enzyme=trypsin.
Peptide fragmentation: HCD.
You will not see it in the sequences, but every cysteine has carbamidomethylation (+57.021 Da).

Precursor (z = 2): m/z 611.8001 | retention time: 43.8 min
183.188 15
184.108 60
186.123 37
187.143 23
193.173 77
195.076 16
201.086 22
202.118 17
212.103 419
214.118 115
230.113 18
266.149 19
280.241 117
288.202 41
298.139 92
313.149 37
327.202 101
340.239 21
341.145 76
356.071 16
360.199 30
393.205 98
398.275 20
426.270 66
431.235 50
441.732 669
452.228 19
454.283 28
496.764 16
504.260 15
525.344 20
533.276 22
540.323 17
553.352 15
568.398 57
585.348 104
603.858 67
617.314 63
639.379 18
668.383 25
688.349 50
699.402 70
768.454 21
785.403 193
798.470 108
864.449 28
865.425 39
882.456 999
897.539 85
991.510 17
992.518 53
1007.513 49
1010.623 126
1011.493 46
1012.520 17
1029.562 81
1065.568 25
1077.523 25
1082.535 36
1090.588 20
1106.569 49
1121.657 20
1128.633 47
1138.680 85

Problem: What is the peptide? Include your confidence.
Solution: [Carbamyl]-PAEPPAWAGGAR
How sure: 0.99
Runners-up: none

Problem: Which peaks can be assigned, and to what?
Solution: 360.199 y4, 431.235 y5, 617.314 y6, 688.349 y7, 785.403 y8, 393.205 y8²⁺, 882.456 y9, 441.732 y9²⁺, 1011.493 y10, 1082.535 y11, 212.103 b2, 341.145 b3, 865.425 y9-NH3, 184.108 a2, 313.149 a3, 201.086 internal AE, 266.149 internal PPA, 298.139 internal AEP, 452.228 internal PPAW

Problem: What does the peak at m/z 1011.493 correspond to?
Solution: m/z 1011.493 is assigned as y10, that is, the last 10 residues (EPPAWAGGAR), charge 1+.

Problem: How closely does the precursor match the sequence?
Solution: Error -2.8 ppm vs. calculated m/z 611.8018.

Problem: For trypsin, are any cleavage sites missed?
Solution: The peptide contains none.